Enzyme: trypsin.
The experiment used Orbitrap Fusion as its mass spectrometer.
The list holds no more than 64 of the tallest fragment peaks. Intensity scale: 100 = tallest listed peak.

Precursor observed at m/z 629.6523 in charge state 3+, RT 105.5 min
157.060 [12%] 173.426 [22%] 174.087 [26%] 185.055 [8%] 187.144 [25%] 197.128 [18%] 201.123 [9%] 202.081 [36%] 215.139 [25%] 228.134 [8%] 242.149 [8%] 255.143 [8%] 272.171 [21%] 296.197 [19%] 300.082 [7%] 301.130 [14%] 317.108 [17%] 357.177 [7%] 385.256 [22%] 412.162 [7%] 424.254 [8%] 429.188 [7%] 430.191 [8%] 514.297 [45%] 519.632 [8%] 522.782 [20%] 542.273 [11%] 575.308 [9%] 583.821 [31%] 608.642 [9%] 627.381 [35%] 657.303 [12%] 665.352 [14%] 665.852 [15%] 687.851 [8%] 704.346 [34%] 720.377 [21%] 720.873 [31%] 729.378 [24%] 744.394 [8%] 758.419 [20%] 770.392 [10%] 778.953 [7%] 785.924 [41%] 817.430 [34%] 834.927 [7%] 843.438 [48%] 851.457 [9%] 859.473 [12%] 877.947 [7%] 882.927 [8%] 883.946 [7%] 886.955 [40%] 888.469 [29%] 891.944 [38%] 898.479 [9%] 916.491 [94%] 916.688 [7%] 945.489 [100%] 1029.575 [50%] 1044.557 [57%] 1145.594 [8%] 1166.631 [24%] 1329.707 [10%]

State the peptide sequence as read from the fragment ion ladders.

Precursor m/z = 629.6523, charge = 3+, neutral mass = 1885.935 Da.

Here is the y series, read from the C-terminus and starting from water plus a proton (19.018):
y2 272.171: +253.153 = possibly P + R
y3 385.256: +113.085 = L/I
y4 514.297: +129.041 = E
y5 627.381: +113.084 = L/I
y6 758.419: +131.038 = M
y7 859.473: +101.054 = T
y8 916.491: +57.018 = G
y9 1029.575: +113.084 = L/I
y10 1166.631: +137.056 = H
y11 1329.707: +163.076 = Y
Gap between the last y ion and the whole peptide (MH+): 557.24 = a gap that this step does not resolve

We read the b series from the N-terminus, starting from a proton (1.007):
b2 202.081: +201.074 = possibly N + S
b3 317.108: +115.027 = D
b4 430.191: +113.083 = L/I

Between the cleavages of b 430.191 and y 1329.707, by the precursor mass: 128.05 = Q

Together the steps give [gap 201.074]DLQYHLGTMLEL[gap 253.153], with each open stretch written as its mass. Mass does not tell L from I, so L stands for either.

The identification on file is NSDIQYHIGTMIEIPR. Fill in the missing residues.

201.074 = NS (calculated 201.075)
253.153 = PR (calculated 253.154)
Its calculated mass is 1885.936 Da, and the precursor gives 1885.935.

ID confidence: 99%
Annotated peaks: {"y8": 916.491, "y9": 1029.575, "y14 2+": 843.438, "y4": 514.297, "y13 2+": 785.924, "y15 2+": 886.955, "b2": 202.081, "y5": 627.381, "y10 2+": 583.821, "y12-NH3 2+": 720.873, "a2": 174.087, "y12 2+": 729.378, "y10": 1166.631, "y3": 385.256, "y2": 272.171, "y12-H2O 2+": 720.377, "y6": 758.419, "b3": 317.108, "y11 2+ M+1": 665.852, "y11 2+": 665.352, "internal-YH": 301.130, "y7": 859.473, "internal-IQYH": 542.273, "y11": 1329.707, "y10-NH3 2+": 575.308, "y8-H2O": 898.479, "y2-NH3": 255.143, "b4": 430.191, "b2-NH3": 185.055, "internal-IQ": 242.149, "y14-NH3 2+": 834.927, "y15-H2O 2+": 877.947, "internal-QYH": 429.188, "internal-DIQ": 357.177, "b3-NH3": 300.082}
Likely co-fragmented peptide: LTVGAIEDAIEK/2 at m/z 629.85, with b2 215.139, y6 704.346, y7 817.430, y8 888.469, y9 945.489, y10 1044.557